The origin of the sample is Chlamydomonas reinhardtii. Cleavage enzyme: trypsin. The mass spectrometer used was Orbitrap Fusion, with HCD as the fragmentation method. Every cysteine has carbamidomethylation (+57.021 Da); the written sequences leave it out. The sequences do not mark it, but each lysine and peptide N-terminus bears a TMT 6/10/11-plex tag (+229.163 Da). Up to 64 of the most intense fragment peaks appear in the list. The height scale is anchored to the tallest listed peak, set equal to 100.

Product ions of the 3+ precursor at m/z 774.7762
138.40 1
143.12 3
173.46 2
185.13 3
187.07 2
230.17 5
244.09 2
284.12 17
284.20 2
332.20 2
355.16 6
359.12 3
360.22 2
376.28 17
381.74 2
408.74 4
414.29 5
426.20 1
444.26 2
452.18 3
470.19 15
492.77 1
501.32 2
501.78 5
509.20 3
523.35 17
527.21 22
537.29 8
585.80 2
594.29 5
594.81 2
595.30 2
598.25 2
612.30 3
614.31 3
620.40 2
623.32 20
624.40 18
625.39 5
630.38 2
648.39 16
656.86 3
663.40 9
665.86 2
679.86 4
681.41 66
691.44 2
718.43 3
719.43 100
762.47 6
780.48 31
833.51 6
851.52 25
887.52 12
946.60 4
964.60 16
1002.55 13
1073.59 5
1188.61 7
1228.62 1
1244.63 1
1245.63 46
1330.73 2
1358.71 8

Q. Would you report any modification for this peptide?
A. No reportable modification.

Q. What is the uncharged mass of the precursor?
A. 2321.307 Da, where the mass equals 3 times (m/z − 1.00728).

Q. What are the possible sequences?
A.
1. AISFAPADADGILAVGTFK (confidence 99%)

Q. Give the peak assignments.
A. 185.13 -> LA internal, 187.07 -> AD internal, 230.17 -> intact tag, 244.09 -> ADG internal, 284.12 -> PAD internal, 284.20 -> GIL internal, 332.20 -> y4-18^2+, 355.16 -> APAD internal, 359.12 -> DADG internal, 376.28 -> y1, 381.74 -> y5-18^2+, 414.29 -> b2, 470.19 -> PADAD internal, 501.32 -> b3, 523.35 -> y2, 527.21 -> PADADG internal, 620.40 -> a4, 624.40 -> y3, 630.38 -> b4-18, 648.39 -> b4, 663.40 -> y4-18, 681.41 -> y4, 691.44 -> a5, 719.43 -> b5, 762.47 -> y5-18, 780.48 -> y5, 833.51 -> y6-18, 851.52 -> y6, 887.52 -> b7, 946.60 -> y7-18, 964.60 -> y7, 1002.55 -> b8, 1073.59 -> b9, 1188.61 -> b10, 1245.63 -> b11, 1330.73 -> a12, 1358.71 -> b12

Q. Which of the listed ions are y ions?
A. y1, y2, y3, y4, y5, y6 and y7.

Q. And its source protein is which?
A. Uncharacterized protein (CHLRE_07g321400v5, A0A2K3DJ22), residues 149 to 167.